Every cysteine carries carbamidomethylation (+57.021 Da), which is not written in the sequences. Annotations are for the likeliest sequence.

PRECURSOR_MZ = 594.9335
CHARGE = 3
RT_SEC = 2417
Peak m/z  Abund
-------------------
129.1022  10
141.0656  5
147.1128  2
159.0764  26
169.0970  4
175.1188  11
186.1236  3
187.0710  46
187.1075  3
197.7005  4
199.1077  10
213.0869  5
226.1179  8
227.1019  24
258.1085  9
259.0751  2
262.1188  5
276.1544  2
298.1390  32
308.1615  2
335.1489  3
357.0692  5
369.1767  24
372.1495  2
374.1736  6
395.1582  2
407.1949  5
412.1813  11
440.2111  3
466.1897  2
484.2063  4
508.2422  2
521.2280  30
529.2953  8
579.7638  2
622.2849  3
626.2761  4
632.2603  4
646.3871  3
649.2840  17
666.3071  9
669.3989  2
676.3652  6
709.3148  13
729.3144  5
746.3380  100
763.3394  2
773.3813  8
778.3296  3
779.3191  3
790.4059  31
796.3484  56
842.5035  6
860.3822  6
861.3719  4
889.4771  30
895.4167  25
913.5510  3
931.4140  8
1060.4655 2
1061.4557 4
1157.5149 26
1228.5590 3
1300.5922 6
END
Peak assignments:
ion	m/z
y5	746.3380
b2	187.0710
internal-APE	298.1390
y3	521.2280
y9	1157.5149
a2	159.0764
internal-AAPE	369.1767
internal-PE	227.1019
y4	649.2840
y1	175.1188
internal-PEAN	412.1813
internal-PE-CO	199.1077
b3	258.1085
y7	931.4140
internal-PQ	226.1179
y6	860.3822
y5-NH3	729.3144
b5	484.2063
y4-NH3	632.2603
b7	626.2761
internal-AP	169.0970
y10	1228.5590
y2	335.1489
y8	1060.4655
b5-H2O	466.1897
y13^2	763.3394
Leading candidate: DAAPEAAPEANPQWCR, probability 99%
Calculated mass: 1781.7791 Da | Share of listed intensity explained: 59% | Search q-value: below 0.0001 | Organism: Sordaria macrospora
Likely also present: KTGLEFNVVSSNTMEK [z=3] - y1 147.1128, y2 276.1544, y3 407.1949, y4 508.2422, b5 529.2953, y5 622.2849, b6 676.3652, y6 709.3148, b7 790.4059, y7 796.3484, b8 889.4771, y8 895.4167

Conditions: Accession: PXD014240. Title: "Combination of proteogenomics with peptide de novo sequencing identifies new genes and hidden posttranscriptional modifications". Source species: Sordaria macrospora. Conditions of this sample: strain: R19027 (wild type); genotype: wild type; genome: PRJNA391581; material: mycelium; time: 7 days; medium: BMM liquid medium; method: trypsin digestion, pH 8. Proteins were digested with trypsin.